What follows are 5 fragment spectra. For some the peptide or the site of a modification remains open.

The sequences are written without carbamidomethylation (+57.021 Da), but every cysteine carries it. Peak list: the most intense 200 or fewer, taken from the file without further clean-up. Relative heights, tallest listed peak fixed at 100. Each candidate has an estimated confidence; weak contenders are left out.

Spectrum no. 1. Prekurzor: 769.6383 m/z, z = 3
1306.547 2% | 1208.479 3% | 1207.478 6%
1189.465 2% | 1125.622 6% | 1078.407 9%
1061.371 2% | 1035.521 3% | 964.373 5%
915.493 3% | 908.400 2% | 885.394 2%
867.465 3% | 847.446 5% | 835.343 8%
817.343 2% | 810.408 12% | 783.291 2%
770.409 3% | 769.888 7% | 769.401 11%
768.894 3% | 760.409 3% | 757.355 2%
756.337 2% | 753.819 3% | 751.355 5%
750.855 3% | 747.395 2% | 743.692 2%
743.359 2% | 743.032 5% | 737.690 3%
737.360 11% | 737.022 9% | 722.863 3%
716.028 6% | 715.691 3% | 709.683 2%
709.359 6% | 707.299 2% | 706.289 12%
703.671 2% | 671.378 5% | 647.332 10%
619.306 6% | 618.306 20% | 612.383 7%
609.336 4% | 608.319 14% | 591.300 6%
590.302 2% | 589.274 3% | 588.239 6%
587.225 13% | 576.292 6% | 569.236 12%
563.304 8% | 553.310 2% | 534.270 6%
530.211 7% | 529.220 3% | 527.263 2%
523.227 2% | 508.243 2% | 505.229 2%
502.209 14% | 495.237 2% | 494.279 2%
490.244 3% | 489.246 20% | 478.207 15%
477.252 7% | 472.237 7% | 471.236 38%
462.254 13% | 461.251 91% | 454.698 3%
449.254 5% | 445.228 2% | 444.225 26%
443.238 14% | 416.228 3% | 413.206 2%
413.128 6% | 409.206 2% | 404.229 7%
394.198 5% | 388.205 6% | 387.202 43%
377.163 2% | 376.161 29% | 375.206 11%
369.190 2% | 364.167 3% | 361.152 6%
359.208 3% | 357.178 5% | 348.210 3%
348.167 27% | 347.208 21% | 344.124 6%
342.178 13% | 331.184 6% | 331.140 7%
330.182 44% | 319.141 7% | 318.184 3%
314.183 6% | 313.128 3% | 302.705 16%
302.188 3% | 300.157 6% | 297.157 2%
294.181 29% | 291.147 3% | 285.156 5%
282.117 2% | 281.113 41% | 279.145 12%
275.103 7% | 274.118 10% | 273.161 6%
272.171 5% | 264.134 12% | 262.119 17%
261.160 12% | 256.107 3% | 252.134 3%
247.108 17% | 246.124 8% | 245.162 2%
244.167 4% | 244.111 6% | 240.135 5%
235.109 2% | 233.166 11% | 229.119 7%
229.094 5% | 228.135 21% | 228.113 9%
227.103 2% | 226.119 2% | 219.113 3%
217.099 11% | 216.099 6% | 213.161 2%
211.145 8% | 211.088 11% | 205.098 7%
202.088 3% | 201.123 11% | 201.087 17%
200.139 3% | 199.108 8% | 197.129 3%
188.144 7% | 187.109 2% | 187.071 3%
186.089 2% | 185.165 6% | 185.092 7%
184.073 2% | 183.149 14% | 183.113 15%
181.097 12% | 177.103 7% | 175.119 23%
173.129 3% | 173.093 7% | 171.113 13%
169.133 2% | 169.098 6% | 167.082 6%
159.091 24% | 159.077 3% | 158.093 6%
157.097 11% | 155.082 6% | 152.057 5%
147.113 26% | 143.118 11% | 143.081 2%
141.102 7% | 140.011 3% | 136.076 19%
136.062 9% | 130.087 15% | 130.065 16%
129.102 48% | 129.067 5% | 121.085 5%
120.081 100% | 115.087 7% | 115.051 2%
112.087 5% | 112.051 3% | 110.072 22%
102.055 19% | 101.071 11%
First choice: no reliable match

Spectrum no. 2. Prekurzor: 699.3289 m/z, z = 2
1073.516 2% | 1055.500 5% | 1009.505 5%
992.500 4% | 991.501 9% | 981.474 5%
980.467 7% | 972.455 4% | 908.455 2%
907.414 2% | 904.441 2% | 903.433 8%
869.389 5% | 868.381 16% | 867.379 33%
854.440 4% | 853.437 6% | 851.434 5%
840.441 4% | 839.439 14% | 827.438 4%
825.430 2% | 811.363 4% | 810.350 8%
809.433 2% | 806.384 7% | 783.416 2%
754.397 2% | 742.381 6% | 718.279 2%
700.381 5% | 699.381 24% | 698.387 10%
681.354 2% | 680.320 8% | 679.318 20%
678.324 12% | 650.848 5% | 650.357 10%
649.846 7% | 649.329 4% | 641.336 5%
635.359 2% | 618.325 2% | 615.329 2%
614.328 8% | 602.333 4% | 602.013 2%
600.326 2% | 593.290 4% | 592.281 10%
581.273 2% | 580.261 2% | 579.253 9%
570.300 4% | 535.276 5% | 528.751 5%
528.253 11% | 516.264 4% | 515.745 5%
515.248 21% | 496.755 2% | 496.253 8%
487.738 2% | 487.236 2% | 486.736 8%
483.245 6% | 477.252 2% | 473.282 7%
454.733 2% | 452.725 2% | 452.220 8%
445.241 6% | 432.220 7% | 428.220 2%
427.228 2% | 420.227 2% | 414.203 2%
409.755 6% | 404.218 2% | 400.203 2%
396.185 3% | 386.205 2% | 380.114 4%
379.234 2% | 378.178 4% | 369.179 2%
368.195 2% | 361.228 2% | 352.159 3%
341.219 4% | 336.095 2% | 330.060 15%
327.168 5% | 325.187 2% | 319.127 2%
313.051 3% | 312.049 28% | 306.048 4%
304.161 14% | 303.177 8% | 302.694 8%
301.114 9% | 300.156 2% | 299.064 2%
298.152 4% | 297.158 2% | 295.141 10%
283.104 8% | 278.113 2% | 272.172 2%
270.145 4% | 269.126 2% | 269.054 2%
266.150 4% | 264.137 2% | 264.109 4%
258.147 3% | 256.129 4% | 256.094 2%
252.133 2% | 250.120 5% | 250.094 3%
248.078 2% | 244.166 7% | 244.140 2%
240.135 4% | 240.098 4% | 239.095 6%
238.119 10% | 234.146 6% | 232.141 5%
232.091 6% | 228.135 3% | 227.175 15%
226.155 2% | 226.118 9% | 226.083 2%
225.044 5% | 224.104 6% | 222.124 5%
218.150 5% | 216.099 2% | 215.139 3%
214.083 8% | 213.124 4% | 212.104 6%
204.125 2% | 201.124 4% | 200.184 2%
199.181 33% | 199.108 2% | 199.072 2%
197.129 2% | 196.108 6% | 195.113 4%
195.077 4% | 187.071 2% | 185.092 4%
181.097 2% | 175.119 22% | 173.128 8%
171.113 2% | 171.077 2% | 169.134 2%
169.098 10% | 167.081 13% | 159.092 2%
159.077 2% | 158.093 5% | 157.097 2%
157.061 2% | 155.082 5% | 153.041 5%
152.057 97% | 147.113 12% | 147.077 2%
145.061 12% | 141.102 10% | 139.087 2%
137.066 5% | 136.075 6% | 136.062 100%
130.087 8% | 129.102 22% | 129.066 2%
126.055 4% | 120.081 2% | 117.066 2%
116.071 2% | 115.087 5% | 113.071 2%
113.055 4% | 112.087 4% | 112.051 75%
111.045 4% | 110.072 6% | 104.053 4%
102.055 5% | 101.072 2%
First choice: ILTS[Phospho]PQVM[Oxidation]EAGR
Match probability: 95%
Could also be: ILT[Phospho]SPQVM[Oxidation]EAGR (5%)
Annotation (best match): 101.072 Imm-Q; 102.055 Imm-E; 104.053 Imm-M; 112.087 Imm-R-NH3; 158.093 y1-NH3; 175.119 y1; 199.181 a2; 200.184 a2 isotope; 227.175 b2; 232.141 y2; 303.177 y3; 414.203 y4-H2O; 420.227 y8-CH4SO++; 432.220 y4; 452.220 y8++; 452.725 y8++ isotope; 486.736 y9-H3PO4++; 487.236 y9-H3PO4++ isotope; 487.738 y9-H3PO4++ 2nd isotope; 579.253 y5; 580.261 y5 isotope; 592.281 b5; 593.290 b5 isotope; 614.328 y6-CH4SO; 615.329 y6-CH4SO isotope; 678.324 y6; 742.381 y7-CH4SO; 806.384 y7; 839.439 y8-CH4SO; 840.441 y8-CH4SO isotope; 903.433 y8; 904.441 y8 isotope; 972.455 y9-H3PO4; 1073.516 y10-H3PO4

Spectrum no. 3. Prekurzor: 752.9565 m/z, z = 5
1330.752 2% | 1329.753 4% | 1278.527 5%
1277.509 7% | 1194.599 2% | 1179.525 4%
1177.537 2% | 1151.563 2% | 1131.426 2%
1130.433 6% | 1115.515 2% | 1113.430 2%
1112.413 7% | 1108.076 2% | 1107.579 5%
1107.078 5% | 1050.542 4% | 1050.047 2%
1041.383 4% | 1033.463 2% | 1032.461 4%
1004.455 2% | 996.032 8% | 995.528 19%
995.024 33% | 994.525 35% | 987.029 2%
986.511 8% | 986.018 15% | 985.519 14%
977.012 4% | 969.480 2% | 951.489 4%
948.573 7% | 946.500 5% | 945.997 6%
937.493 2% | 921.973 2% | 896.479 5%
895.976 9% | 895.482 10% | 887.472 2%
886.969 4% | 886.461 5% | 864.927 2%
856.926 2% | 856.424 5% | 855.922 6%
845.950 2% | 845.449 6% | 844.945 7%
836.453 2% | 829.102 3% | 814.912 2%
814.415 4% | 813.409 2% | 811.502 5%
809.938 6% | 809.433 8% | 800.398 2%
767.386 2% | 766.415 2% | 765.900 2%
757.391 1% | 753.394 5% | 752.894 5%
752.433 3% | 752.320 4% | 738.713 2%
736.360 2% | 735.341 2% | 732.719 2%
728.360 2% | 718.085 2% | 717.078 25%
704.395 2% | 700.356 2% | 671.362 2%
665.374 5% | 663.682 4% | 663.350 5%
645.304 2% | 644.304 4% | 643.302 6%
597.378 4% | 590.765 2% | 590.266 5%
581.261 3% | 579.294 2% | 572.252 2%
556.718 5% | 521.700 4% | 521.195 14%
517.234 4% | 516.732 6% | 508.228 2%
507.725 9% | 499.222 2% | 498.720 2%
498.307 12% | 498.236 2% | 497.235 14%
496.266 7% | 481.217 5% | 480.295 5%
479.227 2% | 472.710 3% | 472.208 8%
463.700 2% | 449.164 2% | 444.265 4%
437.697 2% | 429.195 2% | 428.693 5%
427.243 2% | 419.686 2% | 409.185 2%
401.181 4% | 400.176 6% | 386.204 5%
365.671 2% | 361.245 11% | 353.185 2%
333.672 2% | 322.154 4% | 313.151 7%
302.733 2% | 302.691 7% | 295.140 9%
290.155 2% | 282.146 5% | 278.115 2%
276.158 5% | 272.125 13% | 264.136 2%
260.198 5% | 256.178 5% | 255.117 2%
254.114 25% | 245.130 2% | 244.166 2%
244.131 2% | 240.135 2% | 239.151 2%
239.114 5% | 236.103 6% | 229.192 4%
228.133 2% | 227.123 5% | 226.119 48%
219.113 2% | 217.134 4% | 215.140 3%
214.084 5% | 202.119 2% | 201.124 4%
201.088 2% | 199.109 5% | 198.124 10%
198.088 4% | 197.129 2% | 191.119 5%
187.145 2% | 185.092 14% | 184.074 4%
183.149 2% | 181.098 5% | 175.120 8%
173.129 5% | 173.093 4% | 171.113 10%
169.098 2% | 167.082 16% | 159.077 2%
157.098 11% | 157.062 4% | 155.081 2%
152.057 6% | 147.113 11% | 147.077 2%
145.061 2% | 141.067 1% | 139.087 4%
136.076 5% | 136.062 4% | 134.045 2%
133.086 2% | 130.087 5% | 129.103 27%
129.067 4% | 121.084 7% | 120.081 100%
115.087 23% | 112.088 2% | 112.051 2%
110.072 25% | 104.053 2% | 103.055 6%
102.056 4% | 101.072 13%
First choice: VRGNS[Phospho]M[Oxidation]SSGSAFPSSPQPTTASNSPFHHTLVHTIK
Match probability: 80%
Could also be: VRGNSM[Oxidation]S[Phospho]SGSAFPSSPQPTTASNSPFHHTLVHTIK (10%); VRGNSM[Oxidation]SS[Phospho]GSAFPSSPQPTTASNSPFHHTLVHTIK (5%)
Annotation (best match): 101.072 Imm-Q; 104.053 Imm-M; 110.072 Imm-H; 112.088 Imm-R-NH3; 120.081 b2-NH3++; 129.103 y1-H2O; 130.087 y1-NH3; 141.067 int(SA-H2O); 145.061 int(SG); 147.113 y1; 155.081 int(TA-H2O); 157.098 int(PS-CO); 159.077 int(SA); 167.082 int(PS-H2O); 171.113 int(PT-CO); 173.093 int(TA); 181.098 int(PT-H2O); 185.092 int(PS); 187.145 int(TL-CO); 191.119 int(AF-CO); 197.129 int(TL-H2O); 198.124 int(PQ-CO); 199.109 int(PT); 215.140 int(TL); 217.134 int(FP-CO); 219.113 int(AF); 226.119 int(PQ); 227.123 int(PQ) isotope; 239.114 int(HT); 239.151 b2-NH3; 245.130 int(FP); 254.114 int(PSS-H2O); 255.117 int(PSS-H2O) isotope; 256.178 b2; 260.198 y2; 272.125 int(PSS); 295.140 int(SPQ-H2O); 313.151 int(SPQ); 322.154 b6-H3PO4++; 361.245 y3; 365.671 b7-H3PO4++; 409.185 b8-H3PO4++; 427.243 b4; 437.697 b9-H3PO4++; 449.164 b8-H2O++; 480.295 y4-H2O; 481.217 b10-H3PO4++; 496.266 b5-H3PO4; 497.235 int(PSSPQ); 498.236 int(PSSPQ) isotope; 498.307 y4; 516.732 b11-H3PO4++; 517.234 b11-H3PO4++ isotope; 521.195 b10-H2O++; 521.700 b10-H2O++ isotope; 556.718 b11-H2O++; 590.266 b12-H3PO4++; 590.765 b12-H3PO4++ isotope; 597.378 y5; 643.302 b6-H3PO4; 644.304 b6-H3PO4 isotope; 645.304 b6-H3PO4 2nd isotope; 663.350 y18+++; 663.682 y18+++ isotope; 665.374 y11++; 757.391 y13-NH3++; 765.900 y13++; 767.386 y21+++; 809.433 y14++; 809.938 y14++ isotope; 811.502 y7; 836.453 y15-NH3++; 844.945 y15++; 845.449 y15++ isotope; 845.950 y15++ 2nd isotope; 886.461 y16-H2O++; 886.969 y16-H2O++ isotope; 887.472 y16-H2O++ 2nd isotope; 895.482 y16++; 895.976 y16++ isotope; 896.479 y16++ 2nd isotope; 937.493 y17-NH3++; 945.997 y17++; 946.500 y17++ isotope; 948.573 y8; 985.519 y18-H2O++; 986.018 y18-H2O++ isotope; 986.511 y18-H2O++ 2nd isotope; 987.029 y18-H2O++ 3rd isotope; 994.525 y18++; 995.024 y18++ isotope; 995.528 y18++ 2nd isotope; 996.032 y18++ 3rd isotope; 1032.461 b11-H3PO4; 1033.463 b11-H3PO4 isotope; 1041.383 b10-H2O; 1050.047 y19-NH3++; 1050.542 y19-NH3++ isotope; 1107.078 y20++; 1107.579 y20++ isotope; 1108.076 y20++ 2nd isotope; 1112.413 b11-H2O; 1113.430 b11-H2O isotope; 1130.433 b11; 1131.426 b11 isotope; 1179.525 b12-H3PO4; 1277.509 b12; 1278.527 b12 isotope; 1329.753 y11; 1330.752 y11 isotope

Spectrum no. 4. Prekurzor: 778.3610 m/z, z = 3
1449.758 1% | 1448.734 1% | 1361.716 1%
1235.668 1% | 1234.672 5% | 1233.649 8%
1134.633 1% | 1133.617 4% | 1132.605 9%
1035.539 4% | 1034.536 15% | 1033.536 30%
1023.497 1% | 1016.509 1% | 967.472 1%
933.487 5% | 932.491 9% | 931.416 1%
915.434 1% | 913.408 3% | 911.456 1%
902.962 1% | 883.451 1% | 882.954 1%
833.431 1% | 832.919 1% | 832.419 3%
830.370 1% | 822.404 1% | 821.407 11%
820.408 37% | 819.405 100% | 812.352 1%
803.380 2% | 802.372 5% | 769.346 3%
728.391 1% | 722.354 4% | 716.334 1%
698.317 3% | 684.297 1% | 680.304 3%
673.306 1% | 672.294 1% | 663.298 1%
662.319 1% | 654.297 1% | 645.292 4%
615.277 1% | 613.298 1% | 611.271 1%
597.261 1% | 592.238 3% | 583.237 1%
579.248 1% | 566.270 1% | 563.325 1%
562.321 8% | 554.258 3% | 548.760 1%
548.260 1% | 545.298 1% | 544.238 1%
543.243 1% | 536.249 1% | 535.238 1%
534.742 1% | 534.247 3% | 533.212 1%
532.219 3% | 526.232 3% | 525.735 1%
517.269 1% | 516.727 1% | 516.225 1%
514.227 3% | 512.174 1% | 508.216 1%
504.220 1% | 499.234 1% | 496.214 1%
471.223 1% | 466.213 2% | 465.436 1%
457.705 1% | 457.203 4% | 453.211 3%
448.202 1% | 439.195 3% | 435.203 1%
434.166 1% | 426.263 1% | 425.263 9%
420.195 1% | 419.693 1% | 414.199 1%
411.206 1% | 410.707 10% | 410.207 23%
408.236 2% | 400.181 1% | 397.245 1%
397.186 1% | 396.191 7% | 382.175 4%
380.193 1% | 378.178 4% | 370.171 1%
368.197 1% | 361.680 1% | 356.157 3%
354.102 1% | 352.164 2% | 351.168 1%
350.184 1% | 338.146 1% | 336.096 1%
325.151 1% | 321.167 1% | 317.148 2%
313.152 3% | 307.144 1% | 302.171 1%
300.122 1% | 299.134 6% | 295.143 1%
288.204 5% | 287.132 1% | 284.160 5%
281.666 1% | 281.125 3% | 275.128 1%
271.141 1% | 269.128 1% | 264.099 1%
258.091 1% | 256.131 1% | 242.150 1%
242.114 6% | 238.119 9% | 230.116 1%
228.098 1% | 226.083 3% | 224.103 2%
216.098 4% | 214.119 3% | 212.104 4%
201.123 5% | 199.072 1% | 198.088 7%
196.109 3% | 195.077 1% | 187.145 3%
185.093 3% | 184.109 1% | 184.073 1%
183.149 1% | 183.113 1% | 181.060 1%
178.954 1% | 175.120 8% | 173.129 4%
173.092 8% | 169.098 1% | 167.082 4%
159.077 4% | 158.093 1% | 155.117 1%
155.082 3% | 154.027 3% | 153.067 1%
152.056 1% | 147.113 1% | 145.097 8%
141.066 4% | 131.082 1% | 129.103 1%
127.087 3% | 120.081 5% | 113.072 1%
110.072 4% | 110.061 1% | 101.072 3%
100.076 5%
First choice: ATT[Phospho]GTGTGSASQTVTIPCHHIR
Match probability: 80%
Could also be: AT[Phospho]TGTGTGSASQTVTIPCHHIR (10%); ATTGT[Phospho]GTGSASQTVTIPCHHIR (5%)
Annotation (best match): 101.072 Imm-Q; 110.072 Imm-H; 131.082 int(GT-CO); 141.066 int(GT-H2O); 145.097 a2; 155.082 b2-H2O; 158.093 y1-NH3; 159.077 int(GT); 173.092 b2; 173.129 int(TV-CO); 175.120 y1; 183.113 int(TV-H2O); 198.088 int(SQ-H2O); 201.123 int(TV); 212.104 int(QT-H2O); 216.098 int(SQ); 230.116 int(QT); 256.131 b3-H3PO4; 258.091 int(PC); 269.128 int(ASQ-H2O); 275.128 int(HH); 281.666 y4++; 284.160 int(TVT-H2O); 287.132 int(ASQ); 288.204 y2; 299.134 int(SQT-H2O); 302.171 int(TVT); 313.152 b4-H3PO4; 317.148 int(SQT); 336.096 b3-H2O; 354.102 b3; 361.680 y5++; 408.236 y3-NH3; 410.207 y6++; 410.707 y6++ isotope; 411.206 y6++ 2nd isotope; 414.199 b5-H3PO4; 425.263 y3; 426.263 y3 isotope; 471.223 b6-H3PO4; 512.174 b5; 517.269 y8++; 545.298 y4-NH3; 562.321 y4; 563.325 y4 isotope; 645.292 int(PCHHI); 722.354 y5; 802.372 y6-NH3; 803.380 y6-NH3 isotope; 819.405 y6; 820.408 y6 isotope; 821.407 y6 2nd isotope; 822.404 y6 3rd isotope; 832.419 y15++; 832.919 y15++ isotope; 833.431 y15++ 2nd isotope; 882.954 y16++; 883.451 y16++ isotope; 911.456 y17++; 932.491 y7; 933.487 y7 isotope; 1016.509 y8-NH3; 1033.536 y8; 1034.536 y8 isotope; 1035.539 y8 2nd isotope; 1132.605 y9; 1133.617 y9 isotope; 1134.633 y9 2nd isotope; 1233.649 y10; 1234.672 y10 isotope; 1235.668 y10 2nd isotope; 1361.716 y11; 1448.734 y12; 1449.758 y12 isotope

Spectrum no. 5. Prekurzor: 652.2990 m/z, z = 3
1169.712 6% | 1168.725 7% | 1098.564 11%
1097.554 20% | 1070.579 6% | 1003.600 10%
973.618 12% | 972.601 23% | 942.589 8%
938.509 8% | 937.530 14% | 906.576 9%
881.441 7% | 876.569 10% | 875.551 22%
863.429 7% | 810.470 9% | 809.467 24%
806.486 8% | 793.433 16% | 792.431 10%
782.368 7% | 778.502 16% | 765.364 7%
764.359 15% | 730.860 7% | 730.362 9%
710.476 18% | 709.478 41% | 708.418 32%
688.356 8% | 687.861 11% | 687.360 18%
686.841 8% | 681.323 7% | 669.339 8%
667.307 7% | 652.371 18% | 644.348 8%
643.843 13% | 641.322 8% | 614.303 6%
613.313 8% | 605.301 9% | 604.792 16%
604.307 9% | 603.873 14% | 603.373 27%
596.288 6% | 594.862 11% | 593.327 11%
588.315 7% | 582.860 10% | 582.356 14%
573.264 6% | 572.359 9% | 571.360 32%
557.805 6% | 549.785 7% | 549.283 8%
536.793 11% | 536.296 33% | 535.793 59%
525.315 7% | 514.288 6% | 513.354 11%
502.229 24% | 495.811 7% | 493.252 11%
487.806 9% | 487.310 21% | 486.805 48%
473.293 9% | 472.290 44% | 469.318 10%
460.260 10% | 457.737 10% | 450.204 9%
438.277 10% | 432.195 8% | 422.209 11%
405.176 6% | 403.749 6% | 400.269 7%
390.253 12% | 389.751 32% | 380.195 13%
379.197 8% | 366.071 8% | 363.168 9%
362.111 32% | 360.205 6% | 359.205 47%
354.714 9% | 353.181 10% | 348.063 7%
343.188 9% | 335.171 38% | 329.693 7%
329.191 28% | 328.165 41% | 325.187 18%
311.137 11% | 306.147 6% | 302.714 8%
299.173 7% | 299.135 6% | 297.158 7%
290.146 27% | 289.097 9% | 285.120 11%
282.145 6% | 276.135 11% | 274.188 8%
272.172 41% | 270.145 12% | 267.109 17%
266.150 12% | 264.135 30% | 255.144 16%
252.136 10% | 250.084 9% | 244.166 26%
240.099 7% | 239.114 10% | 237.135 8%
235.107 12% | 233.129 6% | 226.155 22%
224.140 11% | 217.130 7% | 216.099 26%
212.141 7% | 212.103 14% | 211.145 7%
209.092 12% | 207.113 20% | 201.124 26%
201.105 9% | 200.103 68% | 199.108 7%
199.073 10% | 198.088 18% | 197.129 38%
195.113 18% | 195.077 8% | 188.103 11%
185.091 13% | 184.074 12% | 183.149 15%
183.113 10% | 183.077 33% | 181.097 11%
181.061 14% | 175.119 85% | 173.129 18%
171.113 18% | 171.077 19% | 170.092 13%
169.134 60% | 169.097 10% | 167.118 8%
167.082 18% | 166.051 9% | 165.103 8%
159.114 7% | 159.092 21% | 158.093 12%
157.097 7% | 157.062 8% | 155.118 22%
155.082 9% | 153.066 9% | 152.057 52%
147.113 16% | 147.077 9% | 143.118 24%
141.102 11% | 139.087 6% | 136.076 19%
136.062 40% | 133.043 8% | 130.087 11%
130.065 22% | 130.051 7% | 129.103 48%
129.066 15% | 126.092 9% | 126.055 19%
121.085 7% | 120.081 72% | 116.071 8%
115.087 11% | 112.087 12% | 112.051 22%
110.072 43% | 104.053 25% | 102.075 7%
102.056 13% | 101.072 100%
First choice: QSS[Phospho]LSFQCQTHVLSPR
Match probability: 60%
Could also be: QSSLS[Phospho]FQCQTHVLSPR (35%)
Annotation (best match): 101.072 a1; 102.075 a1 isotope; 110.072 Imm-H; 112.087 Imm-R-NH3; 120.081 Imm-F; 121.085 Imm-F isotope; 133.043 Imm-C(cam); 158.093 y1-NH3; 175.119 y1; 188.103 a2; 198.088 b2-H2O; 199.073 b2-NH3; 216.099 b2; 255.144 y2-NH3; 272.172 y2; 285.120 b3-H3PO4; 354.714 y6++; 359.205 y3; 360.205 y3 isotope; 363.168 int(SFQ); 366.071 b3-NH3; 460.260 y8-H2O++; 472.290 y4; 473.293 y4 isotope; 549.283 y9++; 549.785 y9++ isotope; 571.360 y5; 572.359 y5 isotope; 604.307 y10-H2O++; 604.792 y10-NH3++; 605.301 y10-NH3++ isotope; 613.313 y10++; 686.841 y11++; 708.418 y6; 730.362 y12++; 730.860 y12++ isotope; 792.431 y7-NH3; 809.467 y7; 810.470 y7 isotope; 937.530 y8; 1097.554 y9; 1098.564 y9 isotope

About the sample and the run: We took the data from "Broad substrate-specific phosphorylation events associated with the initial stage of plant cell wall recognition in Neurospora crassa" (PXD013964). Sample species: Neurospora crassa. The experiment used Q Exactive as its mass spectrometer.